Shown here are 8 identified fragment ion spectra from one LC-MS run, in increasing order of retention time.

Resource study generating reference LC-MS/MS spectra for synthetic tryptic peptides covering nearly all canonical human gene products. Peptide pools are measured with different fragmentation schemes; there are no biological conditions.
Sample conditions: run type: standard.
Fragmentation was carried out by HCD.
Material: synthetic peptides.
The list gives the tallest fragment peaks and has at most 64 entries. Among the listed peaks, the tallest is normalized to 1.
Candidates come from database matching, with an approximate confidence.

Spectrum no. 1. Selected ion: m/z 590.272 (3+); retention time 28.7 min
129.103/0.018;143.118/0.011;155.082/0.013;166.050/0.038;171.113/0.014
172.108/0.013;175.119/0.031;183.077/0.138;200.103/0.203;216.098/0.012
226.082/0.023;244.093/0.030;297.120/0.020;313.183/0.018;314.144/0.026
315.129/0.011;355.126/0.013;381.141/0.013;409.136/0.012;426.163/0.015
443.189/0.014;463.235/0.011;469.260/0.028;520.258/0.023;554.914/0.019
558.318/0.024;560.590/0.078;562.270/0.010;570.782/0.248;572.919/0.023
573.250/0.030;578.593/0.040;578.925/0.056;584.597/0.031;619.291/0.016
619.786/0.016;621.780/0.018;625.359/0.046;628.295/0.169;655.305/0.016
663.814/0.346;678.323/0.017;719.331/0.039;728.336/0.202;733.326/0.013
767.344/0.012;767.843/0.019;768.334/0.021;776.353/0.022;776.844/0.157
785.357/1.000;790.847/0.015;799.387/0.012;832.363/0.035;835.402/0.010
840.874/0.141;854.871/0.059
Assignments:
- y(13)^2, 785.357
- y(11)^2, 663.814
- y(9)^2, 570.782
- b(2), 200.103
- y(12)^2, 728.336
- y(10)^2, 628.295
- y(13)-NH3^2, 776.844
- y(14)-NH3^2, 840.874
- b(2)-NH3, 183.077
- y(4), 625.359
- y(12)-H2O^2, 719.331
- precursor-NH3^3, 584.597
- y(1), 175.119
- internal-NE, 244.093
- y(3), 469.260
- b(3), 314.144
- internal-NE-H2O, 226.082
- y(8)^2, 520.258
- y(13)-H2O^2, 776.353
- b(3)-NH3, 297.120
- y(4)^2, 313.183
- y(10)-NH3^2, 619.786
- y(10)-H2O^2, 619.291
- y(11)-NH3^2, 655.305
- b(4)-NH3, 426.163
- b(4), 443.189
- a(2), 172.108
- internal-TN, 216.098
- y(7)^2, 463.235
- internal-NEA, 315.129
- y(9)-NH3^2, 562.270
First choice: AQNEADTNNADRFFR
Confidence in the match: near certain
Intensity explained: 83%

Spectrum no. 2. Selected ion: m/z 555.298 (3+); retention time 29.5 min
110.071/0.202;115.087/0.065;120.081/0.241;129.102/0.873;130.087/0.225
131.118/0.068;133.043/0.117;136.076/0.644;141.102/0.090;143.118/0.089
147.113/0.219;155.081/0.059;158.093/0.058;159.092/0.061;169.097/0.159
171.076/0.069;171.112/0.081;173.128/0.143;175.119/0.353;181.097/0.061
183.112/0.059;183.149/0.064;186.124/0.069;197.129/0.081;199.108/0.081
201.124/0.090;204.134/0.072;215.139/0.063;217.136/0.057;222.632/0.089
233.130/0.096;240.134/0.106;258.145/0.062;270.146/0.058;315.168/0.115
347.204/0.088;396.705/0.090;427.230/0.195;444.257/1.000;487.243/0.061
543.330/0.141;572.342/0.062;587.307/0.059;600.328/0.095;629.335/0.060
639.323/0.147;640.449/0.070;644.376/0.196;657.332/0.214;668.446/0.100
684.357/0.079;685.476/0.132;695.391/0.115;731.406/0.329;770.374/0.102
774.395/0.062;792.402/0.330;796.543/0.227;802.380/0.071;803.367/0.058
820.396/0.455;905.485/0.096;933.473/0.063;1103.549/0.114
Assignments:
- y(4), 444.257
- Y immonium, 136.076
- b(7), 820.396
- y(1), 175.119
- a(7), 792.402
- y(7), 731.406
- b(6), 657.332
- y(6), 644.376
- y(4)-NH3, 427.230
- b(6)-H2O, 639.323
- internal-LS-CO, 173.128
- y(5), 543.330
- b(10)-H2O, 1103.549
- a(8), 905.485
- internal-LS, 201.124
- y(4)^2, 222.632
- y(3), 347.204
- internal-PT-CO, 171.112
- internal-PT, 199.108
- internal-VP, 197.129
- b(7)-H2O, 802.380
- a(2), 215.139
- b(8), 933.473
- internal-PT-H2O, 181.097
- a(6), 629.335
- internal-LS-H2O, 183.112
- y(1)-NH3, 158.093
- internal-PTA, 270.146
- b(7)-NH3, 803.367
First choice: ELRNGSYLSTVPTAR
Confidence in the match: near certain
Intensity explained: 55%

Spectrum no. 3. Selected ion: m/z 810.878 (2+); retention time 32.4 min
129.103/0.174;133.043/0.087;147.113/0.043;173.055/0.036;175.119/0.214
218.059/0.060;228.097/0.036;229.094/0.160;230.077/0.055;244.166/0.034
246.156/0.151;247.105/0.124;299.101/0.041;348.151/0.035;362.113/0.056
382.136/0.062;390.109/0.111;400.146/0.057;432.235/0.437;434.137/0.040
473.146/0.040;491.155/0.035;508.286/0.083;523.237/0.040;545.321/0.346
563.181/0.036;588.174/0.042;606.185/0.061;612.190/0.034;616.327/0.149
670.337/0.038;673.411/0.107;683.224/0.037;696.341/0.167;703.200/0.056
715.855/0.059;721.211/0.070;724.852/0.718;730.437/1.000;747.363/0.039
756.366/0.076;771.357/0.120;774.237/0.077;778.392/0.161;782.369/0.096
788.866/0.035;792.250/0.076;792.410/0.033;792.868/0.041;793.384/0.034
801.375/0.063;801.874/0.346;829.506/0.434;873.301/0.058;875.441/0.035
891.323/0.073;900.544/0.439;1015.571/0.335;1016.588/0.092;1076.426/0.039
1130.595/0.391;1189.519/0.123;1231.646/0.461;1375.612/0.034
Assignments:
- y(6), 730.437
- y(13)^2, 724.852
- y(11), 1231.646
- y(8), 900.544
- y(3), 432.235
- y(7), 829.506
- y(10), 1130.595
- y(4), 545.321
- precursor-H2O^2, 801.874
- y(9), 1015.571
- y(1), 175.119
- y(12)^2, 696.341
- y(2), 246.156
- y(11)^2, 616.327
- b(12), 1189.519
- b(4), 390.109
- y(5), 673.411
- y(14)^2, 782.369
- C(cam) immonium, 133.043
- y(9)^2, 508.286
- b(8)-H2O, 774.237
- b(8), 792.250
- b(9), 891.323
- b(7), 721.211
- b(6), 606.185
- internal-GC[Carbamidomethyl], 218.059
- y(13)-H2O^2, 715.855
- b(9)-H2O, 873.301
- b(7)-H2O, 703.200
- a(4), 362.113
- b(3), 230.077
- b(6)-H2O, 588.174
- b(5)-H2O, 473.146
- internal-DGC[Carbamidomethyl]T, 434.137
- b(11), 1076.426
- b(2), 173.055
- b(5), 491.155
- b(13), 1375.612
First choice: GDGC[Carbamidomethyl]TDDAVGKIWAR
Confidence in the match: near certain
Intensity explained: 81%

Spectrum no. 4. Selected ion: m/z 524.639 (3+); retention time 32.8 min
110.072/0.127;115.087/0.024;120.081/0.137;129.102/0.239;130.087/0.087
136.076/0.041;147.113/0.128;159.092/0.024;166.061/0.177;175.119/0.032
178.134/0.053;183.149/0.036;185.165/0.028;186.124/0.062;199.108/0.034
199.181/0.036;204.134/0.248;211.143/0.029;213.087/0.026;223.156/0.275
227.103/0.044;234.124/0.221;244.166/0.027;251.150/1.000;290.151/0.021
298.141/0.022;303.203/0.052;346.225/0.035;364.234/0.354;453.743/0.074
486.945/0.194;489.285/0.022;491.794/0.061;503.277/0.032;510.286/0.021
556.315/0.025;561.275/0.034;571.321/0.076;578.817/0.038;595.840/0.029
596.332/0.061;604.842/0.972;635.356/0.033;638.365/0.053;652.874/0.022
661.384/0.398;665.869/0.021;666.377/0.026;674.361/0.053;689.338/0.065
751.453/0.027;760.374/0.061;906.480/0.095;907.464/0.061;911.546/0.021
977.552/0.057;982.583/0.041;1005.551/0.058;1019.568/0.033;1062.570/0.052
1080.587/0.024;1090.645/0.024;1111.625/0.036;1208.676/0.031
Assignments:
- b(2), 251.150
- y(12)^2, 604.842
- y(13)^2, 661.384
- b(3), 364.234
- a(2), 223.156
- y(2), 204.134
- y(1)-H2O, 129.102
- y(14)^3, 486.945
- y(1), 147.113
- H immonium, 110.072
- y(1)-NH3, 130.087
- y(6), 571.321
- y(2)-H2O, 186.124
- y(10)^2, 491.794
- y(12)-NH3^2, 596.332
- internal-PEAARL, 638.365
- y(3), 303.203
- internal-PE, 227.103
- y(10), 982.583
- y(11), 1111.625
- internal-LP-CO, 183.149
- b(3)-H2O, 346.225
- internal-PE-CO, 199.108
- b(12)^2, 635.356
- y(12), 1208.676
- y(12)-H2O^2, 595.840
- internal-LP, 211.143
- y(11)^2, 556.315
- internal-PEA, 298.141
- y(13)-NH3^2, 652.874
- y(9), 911.546
First choice: LHLPEAARLPGNVGK
Confidence in the match: near certain
Intensity explained: 74%

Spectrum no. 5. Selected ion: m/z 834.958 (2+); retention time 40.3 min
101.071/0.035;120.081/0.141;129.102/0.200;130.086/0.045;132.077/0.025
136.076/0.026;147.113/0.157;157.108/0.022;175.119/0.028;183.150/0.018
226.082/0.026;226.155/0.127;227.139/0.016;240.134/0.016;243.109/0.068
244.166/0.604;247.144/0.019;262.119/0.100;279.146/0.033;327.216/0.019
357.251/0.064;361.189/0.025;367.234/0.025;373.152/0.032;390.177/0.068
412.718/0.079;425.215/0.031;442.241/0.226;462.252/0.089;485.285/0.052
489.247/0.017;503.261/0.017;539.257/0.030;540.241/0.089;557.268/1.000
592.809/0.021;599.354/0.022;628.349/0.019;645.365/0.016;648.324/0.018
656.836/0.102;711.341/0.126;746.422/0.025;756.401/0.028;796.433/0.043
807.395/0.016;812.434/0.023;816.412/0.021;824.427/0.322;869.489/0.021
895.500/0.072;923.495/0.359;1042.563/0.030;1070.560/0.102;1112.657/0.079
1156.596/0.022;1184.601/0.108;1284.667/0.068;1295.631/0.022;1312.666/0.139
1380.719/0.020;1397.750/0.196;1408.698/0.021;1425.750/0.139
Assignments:
- b(5), 557.268
- y(2), 244.166
- b(9), 923.495
- b(8), 824.427
- b(4), 442.241
- y(1)-H2O, 129.102
- a(13), 1397.750
- y(1), 147.113
- F immonium, 120.081
- b(13), 1425.750
- b(12), 1312.666
- y(2)-H2O, 226.155
- b(7), 711.341
- b(11), 1184.601
- b(12)^2, 656.836
- b(10), 1070.560
- internal-FN, 262.119
- b(9)^2, 462.252
- b(5)-NH3, 540.241
- b(8)^2, 412.718
- y(10), 1112.657
- a(9), 895.500
- internal-NQ, 243.109
- a(12), 1284.667
- internal-FNQ, 390.177
- y(3), 357.251
- y(1)-NH3, 130.086
- a(8), 796.433
- Q immonium, 101.071
- b(4)-NH3, 425.215
- b(5)-H2O, 539.257
- a(10), 1042.563
- y(6), 746.422
- internal-PGLV, 367.234
- internal-VFN, 361.189
- b(12)-NH3, 1295.631
- y(5), 599.354
- b(11)^2, 592.809
- b(3), 327.216
- internal-VF, 247.144
- internal-PGLVFN, 628.349
- b(12)-NH3^2, 648.324
- internal-FNQL, 503.261
- internal-VFNQ, 489.247
- y(2)-NH3, 227.139
- b(8)-NH3, 807.395
First choice: RAVDDPGLVFNQLPK
Confidence in the match: near certain
Intensity explained: 92%

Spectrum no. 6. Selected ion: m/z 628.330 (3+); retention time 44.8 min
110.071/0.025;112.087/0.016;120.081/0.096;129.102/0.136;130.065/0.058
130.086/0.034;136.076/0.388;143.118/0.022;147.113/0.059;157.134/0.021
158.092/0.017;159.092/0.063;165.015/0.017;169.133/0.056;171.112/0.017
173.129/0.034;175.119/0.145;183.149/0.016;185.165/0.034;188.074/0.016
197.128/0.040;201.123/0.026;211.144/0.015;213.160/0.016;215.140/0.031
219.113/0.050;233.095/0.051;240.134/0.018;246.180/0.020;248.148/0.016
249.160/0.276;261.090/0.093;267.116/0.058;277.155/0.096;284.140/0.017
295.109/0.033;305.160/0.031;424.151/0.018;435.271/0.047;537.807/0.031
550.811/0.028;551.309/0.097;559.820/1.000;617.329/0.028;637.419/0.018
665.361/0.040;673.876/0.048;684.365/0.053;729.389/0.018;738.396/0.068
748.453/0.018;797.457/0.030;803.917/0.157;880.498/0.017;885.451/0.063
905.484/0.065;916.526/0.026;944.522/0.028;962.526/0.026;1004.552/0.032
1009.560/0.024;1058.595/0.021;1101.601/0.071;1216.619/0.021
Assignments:
- y(9)^2, 559.820
- Y immonium, 136.076
- a(2), 249.160
- y(13)^2, 803.917
- y(1), 175.119
- y(9)-NH3^2, 551.309
- F immonium, 120.081
- b(2), 277.155
- internal-ME, 261.090
- y(9)-NH3, 1101.601
- y(12)^2, 738.396
- y(7)-NH3, 905.484
- y(14)^2, 885.451
- internal-YM-CO, 267.116
- internal-PV-CO, 169.133
- internal-PVTRTE, 684.365
- internal-ME-CO, 233.095
- y(11)^2, 673.876
- y(3), 435.271
- internal-PV, 197.128
- y(5), 665.361
- internal-VT-CO, 173.129
- internal-YM, 295.109
- y(8)-NH3, 1004.552
- y(2)-NH3, 305.160
- y(9)-H2O^2, 550.811
- y(10)^2, 617.329
- internal-VT, 201.123
- y(12)-H2O^2, 729.389
- internal-YME, 424.151
- y(1)-NH3, 158.092
- R-NH3 immonium, 112.087
First choice: IYMEIDPVTRTEIFR
Confidence in the match: near certain
Intensity explained: 77%

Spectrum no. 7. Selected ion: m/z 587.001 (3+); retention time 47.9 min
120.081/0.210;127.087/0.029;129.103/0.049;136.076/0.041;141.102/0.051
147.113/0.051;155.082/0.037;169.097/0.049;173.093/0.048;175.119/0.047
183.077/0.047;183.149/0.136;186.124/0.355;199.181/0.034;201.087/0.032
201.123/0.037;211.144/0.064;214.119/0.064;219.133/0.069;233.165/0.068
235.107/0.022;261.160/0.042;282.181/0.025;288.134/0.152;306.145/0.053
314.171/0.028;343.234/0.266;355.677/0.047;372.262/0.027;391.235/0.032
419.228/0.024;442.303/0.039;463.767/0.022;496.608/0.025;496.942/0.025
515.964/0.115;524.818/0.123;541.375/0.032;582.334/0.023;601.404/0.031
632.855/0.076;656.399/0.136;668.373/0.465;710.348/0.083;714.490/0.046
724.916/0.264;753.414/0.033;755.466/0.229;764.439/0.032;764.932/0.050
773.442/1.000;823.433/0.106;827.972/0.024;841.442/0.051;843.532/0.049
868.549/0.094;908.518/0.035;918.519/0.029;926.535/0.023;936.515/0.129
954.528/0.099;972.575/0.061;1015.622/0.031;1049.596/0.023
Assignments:
- y(13)^2, 773.442
- y(11)^2, 668.373
- a(2), 186.124
- y(12)^2, 724.916
- internal-PL-CO, 183.149
- y(8)^2, 524.818
- y(13)^3, 515.964
- y(10)^2, 632.855
- internal-PL, 211.144
- b(2), 214.119
- y(13)-NH3^2, 764.932
- internal-AT, 173.093
- y(1), 175.119
- Y immonium, 136.076
- internal-AT-H2O, 155.082
- internal-IS, 201.123
- y(13)-H2O^2, 764.439
- y(7)-NH3, 918.519
- internal-PLA, 282.181
- y(9)^2, 582.334
First choice: NVPLATDLIRISQYR
Confidence in the match: near certain
Intensity explained: 52%

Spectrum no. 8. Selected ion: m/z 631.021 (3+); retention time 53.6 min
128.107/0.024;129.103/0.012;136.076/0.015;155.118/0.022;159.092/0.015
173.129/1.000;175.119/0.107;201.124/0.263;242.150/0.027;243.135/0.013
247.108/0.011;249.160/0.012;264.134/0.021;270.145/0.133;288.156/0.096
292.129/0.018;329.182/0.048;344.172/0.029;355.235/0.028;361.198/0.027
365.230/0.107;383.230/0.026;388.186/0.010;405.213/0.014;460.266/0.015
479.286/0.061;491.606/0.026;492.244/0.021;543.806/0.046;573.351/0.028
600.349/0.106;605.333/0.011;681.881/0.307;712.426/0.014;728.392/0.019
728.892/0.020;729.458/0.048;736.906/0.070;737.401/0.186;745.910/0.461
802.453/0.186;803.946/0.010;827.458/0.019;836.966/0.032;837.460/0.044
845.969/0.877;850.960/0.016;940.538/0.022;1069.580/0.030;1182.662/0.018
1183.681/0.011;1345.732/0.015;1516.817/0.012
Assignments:
- a(2), 173.129
- y(13)^2, 845.969
- y(11)^2, 745.910
- y(10)^2, 681.881
- b(2), 201.124
- y(11)-NH3^2, 737.401
- y(12)^2, 802.453
- b(3)-H2O, 270.145
- y(5)^2, 365.230
- y(1), 175.119
- y(9)^2, 600.349
- b(3), 288.156
- y(11)-H2O^2, 736.906
- y(7)^2, 479.286
- internal-SIQ, 329.182
- y(5), 729.458
- y(8)^2, 543.806
- y(13)-NH3^2, 837.460
- y(13)-H2O^2, 836.966
- y(8)-NH3, 1069.580
- y(2)-NH3, 344.172
- y(4), 573.351
- internal-IQ, 242.150
- y(2), 361.198
- b(4)-H2O, 383.230
- y(7)-NH3, 940.538
- internal-SIQY, 492.244
- internal-QY-CO, 264.134
- y(6)-NH3, 827.458
- internal-QY, 292.129
- y(9)-NH3, 1182.662
- W immonium, 159.092
- y(10)-NH3, 1345.732
- Y immonium, 136.076
- y(3), 460.266
- internal-IQY, 405.213
- y(5)-NH3, 712.426
- internal-LE, 243.135
First choice: SLSIQYLELDRLVWR
Confidence in the match: near certain
Intensity explained: 95%